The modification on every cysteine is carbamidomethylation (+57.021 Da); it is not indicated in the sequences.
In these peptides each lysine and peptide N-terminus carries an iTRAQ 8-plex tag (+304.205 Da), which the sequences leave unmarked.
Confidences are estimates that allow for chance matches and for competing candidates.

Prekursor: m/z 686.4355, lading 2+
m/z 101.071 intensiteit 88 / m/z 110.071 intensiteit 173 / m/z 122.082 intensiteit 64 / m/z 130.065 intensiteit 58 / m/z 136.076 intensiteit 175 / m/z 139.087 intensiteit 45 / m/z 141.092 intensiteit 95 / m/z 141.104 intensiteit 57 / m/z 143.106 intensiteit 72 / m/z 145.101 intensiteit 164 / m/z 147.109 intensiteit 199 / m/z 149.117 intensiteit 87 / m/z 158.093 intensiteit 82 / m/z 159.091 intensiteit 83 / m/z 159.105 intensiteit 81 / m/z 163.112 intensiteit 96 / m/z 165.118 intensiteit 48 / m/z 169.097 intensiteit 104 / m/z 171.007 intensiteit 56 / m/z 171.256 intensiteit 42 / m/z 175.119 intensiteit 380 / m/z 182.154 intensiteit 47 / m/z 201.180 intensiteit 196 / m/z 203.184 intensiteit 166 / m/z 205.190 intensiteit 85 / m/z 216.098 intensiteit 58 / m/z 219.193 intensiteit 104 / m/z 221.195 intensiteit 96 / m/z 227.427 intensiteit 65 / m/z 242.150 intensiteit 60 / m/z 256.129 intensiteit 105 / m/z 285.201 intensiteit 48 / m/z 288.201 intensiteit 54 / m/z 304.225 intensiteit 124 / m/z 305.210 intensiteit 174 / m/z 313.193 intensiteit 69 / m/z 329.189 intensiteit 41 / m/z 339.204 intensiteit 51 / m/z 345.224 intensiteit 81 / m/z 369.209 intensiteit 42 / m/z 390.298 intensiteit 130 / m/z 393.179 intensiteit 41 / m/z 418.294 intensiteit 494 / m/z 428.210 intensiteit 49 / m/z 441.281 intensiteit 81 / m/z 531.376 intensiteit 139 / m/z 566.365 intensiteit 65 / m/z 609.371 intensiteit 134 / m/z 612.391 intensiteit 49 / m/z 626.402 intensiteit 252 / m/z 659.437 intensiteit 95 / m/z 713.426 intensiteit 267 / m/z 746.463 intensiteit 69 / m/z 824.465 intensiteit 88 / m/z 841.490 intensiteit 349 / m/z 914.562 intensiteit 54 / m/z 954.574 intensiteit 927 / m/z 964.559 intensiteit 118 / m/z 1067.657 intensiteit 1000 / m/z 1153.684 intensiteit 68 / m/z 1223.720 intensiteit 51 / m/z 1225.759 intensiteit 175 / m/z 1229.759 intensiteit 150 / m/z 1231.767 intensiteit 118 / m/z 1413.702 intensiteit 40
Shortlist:
1. ILQSPALGLR: very high, 99%
Chemical formula: C55[13C]7H110N17[15N]O16
Precursor error: +0.9 ppm
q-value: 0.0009
Precursor neutral mass: 1370.856 Da
Fragment annotation: 1067.657 b8-17, 954.574 y9, 418.294 b1, 175.119 y1, 841.490 y8, 713.426 y7, 626.402 y6, 305.210 cleaved tag, 531.376 b2, 609.371 y6-17, 390.298 a1, 256.129 SPA internal, 169.097 PA internal, 659.437 b3, 101.071 immonium Q, 824.465 y8-17, 158.093 y1-17, 441.281 y4-17, 345.224 y3, 746.463 b4, 242.150 LQ internal, 216.098 QS internal, 288.201 y2, 914.562 b6, 339.204 PALG internal

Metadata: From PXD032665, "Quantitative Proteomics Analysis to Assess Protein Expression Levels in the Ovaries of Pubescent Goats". Material from Capra hircus was analysed. Conditions of this sample: strain: Anhui white goat; material: ovary; itraq mix: prepubertal and pubertal ovaries. The peptides come from proteins digested with trypsin. MS instrument: Q Exactive HF.